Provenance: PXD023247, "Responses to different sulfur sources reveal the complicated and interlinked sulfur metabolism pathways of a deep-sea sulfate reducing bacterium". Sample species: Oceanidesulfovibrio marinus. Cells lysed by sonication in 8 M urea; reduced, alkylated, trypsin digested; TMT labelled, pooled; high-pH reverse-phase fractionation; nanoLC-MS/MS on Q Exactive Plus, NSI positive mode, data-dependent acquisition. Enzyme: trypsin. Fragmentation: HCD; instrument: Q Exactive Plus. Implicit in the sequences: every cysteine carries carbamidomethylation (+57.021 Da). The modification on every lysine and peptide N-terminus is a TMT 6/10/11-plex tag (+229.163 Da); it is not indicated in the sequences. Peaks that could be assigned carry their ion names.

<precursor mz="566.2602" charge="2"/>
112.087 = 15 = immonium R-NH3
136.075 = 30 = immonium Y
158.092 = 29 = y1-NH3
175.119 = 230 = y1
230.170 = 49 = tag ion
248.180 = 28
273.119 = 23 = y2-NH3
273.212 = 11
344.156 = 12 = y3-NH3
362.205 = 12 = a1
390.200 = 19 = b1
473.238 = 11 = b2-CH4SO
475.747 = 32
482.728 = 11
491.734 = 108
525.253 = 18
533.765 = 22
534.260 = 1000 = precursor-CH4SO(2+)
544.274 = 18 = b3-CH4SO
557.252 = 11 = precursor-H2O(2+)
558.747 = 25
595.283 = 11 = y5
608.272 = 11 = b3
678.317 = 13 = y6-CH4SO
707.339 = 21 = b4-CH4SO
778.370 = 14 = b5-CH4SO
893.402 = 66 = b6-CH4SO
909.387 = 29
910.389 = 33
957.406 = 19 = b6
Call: CM[Oxidation]AYADR
How sure: firm
Molecular formula: C43[13C]4H75N12[15N]O15S2 | Theoretical neutral mass: 1130.5052 Da | Bond coverage: 4 of 6 | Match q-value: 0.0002 | Precursor neutral mass: 1130.506 Da